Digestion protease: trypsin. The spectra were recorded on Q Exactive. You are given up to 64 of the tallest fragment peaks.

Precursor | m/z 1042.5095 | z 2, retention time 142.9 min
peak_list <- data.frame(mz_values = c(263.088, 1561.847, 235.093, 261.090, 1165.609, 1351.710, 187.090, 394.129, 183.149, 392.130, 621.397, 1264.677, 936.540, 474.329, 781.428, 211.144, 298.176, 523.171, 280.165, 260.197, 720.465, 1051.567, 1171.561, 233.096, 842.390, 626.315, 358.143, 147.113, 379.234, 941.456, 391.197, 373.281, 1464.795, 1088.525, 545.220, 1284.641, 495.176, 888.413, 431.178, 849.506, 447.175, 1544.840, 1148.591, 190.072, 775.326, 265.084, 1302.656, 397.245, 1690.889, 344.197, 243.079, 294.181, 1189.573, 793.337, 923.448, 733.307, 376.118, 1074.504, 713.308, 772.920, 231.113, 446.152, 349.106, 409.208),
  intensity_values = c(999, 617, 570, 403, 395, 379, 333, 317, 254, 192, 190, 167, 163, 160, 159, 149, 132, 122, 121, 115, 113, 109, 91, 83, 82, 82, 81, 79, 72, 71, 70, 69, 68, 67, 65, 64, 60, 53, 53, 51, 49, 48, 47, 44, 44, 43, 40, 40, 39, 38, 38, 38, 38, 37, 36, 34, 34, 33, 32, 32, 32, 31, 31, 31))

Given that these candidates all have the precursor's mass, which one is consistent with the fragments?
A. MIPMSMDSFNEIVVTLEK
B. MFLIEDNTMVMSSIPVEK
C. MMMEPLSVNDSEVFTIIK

C, that is, MMMEPLSVNDSEVFTIIK.

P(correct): 99%
Explained peaks: y1 = 147.113 | y2 = 260.197 | y3 = 373.281 | y4 = 474.329 | y5 = 621.397 | y6 = 720.465 | y7 = 849.506 | y8 = 936.540 | y9 = 1051.567 | y10 = 1165.609 | y11 = 1264.677 | y12 = 1351.710 | y13 = 1464.795 | y14 = 1561.847 | y14²⁺ = 781.428 | y15 = 1690.889 | b2 = 263.088 | b3 = 394.129 | b4 = 523.171 | b6 = 733.307 | y10-NH3 = 1148.591 | y14-NH3²⁺ = 772.920 | b3-H2O = 376.118 | a2 = 235.093 | a4 = 495.176 | internal PL-CO = 183.149 | internal PL = 211.144 | internal ME-CO = 233.096 | internal ME-H2O = 243.079 | internal ME = 261.090 | internal PLS-H2O = 280.165 | internal PLS = 298.176 | internal MEP = 358.143 | internal MME = 392.130 | internal PLSV = 397.245 | internal DSEV = 431.178 | internal NDSE = 446.152 | internal PLSVND = 626.315